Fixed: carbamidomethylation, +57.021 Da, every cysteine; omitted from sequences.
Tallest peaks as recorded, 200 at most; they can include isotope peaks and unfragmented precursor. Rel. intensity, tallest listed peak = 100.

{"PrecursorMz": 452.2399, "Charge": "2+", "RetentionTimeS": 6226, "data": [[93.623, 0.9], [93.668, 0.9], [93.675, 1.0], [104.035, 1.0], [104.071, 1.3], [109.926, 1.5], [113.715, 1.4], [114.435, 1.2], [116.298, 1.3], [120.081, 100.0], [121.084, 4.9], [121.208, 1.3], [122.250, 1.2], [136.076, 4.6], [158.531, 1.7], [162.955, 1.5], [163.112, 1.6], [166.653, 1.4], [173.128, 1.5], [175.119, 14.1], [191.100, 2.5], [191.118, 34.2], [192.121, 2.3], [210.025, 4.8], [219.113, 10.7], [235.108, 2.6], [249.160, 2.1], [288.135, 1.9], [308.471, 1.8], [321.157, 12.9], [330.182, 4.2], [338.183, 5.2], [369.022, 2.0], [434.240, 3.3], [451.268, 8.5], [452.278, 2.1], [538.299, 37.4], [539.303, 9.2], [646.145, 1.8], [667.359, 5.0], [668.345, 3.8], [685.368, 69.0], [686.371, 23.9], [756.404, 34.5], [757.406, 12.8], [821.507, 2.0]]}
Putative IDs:
1) FAFSLYR	99%
PTMs: none
Theoretical neutral mass: 902.4650 Da
Organism: Homo sapiens
Specificity: one end was not made by the enzyme
Peak labels:
175.12,y1 +R
338.18,y2 +Y
538.30,y4 +SL
685.37,y5 +F
756.40,y6 +A
219.11,b2 +FA
321.16,y2-NH3
434.24,y3-NH3
667.36,y5-H2O
668.35,y5-NH3
191.12,a2
235.11,FS internal
120.08,Imm-F
136.08,Imm-Y
121.08,Imm-F isotope
192.12,a2 isotope
539.30,y4 isotope
686.37,y5 isotope
757.41,y6 isotope

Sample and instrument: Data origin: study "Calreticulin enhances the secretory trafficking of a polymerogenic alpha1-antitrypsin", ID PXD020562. Biological source: Homo sapiens. Recorded for this sample: strain: Huh7.5; material: hepatoma cells; treatment: transfected with eYFP-ATZ; extract: GFP-Trap pull-down of eYFP-ATZ. enzyme=trypsin. Precursors were fragmented using HCD.